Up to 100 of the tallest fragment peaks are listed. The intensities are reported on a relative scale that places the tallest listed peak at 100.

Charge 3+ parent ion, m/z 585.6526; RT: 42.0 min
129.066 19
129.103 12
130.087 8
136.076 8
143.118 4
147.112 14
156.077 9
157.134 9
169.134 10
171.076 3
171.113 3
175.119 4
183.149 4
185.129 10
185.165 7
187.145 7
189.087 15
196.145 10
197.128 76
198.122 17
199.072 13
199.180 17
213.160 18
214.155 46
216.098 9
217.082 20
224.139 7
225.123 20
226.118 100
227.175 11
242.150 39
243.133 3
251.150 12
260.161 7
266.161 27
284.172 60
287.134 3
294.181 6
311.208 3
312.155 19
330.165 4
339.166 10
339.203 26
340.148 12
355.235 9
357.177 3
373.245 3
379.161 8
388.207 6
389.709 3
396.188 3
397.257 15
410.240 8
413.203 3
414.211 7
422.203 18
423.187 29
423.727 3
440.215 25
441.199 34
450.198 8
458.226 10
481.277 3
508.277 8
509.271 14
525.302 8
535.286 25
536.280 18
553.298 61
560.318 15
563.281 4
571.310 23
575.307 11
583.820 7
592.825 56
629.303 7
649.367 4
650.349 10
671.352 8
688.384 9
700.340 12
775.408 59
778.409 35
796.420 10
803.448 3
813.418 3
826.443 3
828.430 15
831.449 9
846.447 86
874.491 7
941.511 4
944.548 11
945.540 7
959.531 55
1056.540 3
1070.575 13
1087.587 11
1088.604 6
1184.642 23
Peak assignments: 147.112 [y1 +K] | 284.172 [y2 +H] | 397.257 [y3 +L] | 560.318 [y4 +Y] | 688.384 [y5 +Q] | 775.408 [y6 +S] | 388.207 [y6^2] | 846.447 [y7 +A] | 423.727 [y7^2] | 959.531 [y8 +I] | 1087.587 [y9 +Q] | 1184.642 [y10 +P] | 592.825 [y10^2] | 649.367 [y11^2 +L] | 242.150 [b2 +QI] | 357.177 [b3 +D] | 458.226 [b4 +T] | 571.310 [b5 +L] | 796.420 [b7 +PQ] | 129.103 [y1-H2O] | 130.087 [y1-NH3] | 266.161 [y2-H2O] | 671.352 [y5-NH3] | 828.430 [y7-H2O] | 583.820 [y10-H2O^2] | 224.139 [b2-H2O] | 225.123 [b2-NH3] | 339.166 [b3-H2O] | 340.148 [b3-NH3] | 440.215 [b4-H2O] | 441.199 [b4-NH3] | 553.298 [b5-H2O] | 650.349 [b6-H2O] | 778.409 [b7-H2O] | 214.155 [a2] | 157.134 [internal IA-CO] | 185.129 [internal IA] | 189.087 [internal DT-CO] | 198.122 [internal PQ-CO] | 199.072 [internal DT-H2O] | 216.098 [internal SQ] | 217.082 [internal DT] | 226.118 [internal PQ] | 251.150 [internal LH] | 287.134 [internal ASQ] | 312.155 [internal IDT-H2O] | 330.165 [internal IDT] | 339.203 [internal LPQ] | 379.161 [internal SQY] | 410.240 [internal PQIA] | 414.211 [internal YLH] | 450.198 [internal ASQY] | 136.076 [immonium Y]
Proposed peptides:
* QIDTLPQIASQYLHK (confidence 99%)
Neutral mass: 1753.936 Da

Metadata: The protease here was trypsin. The instrument used was Q Exactive.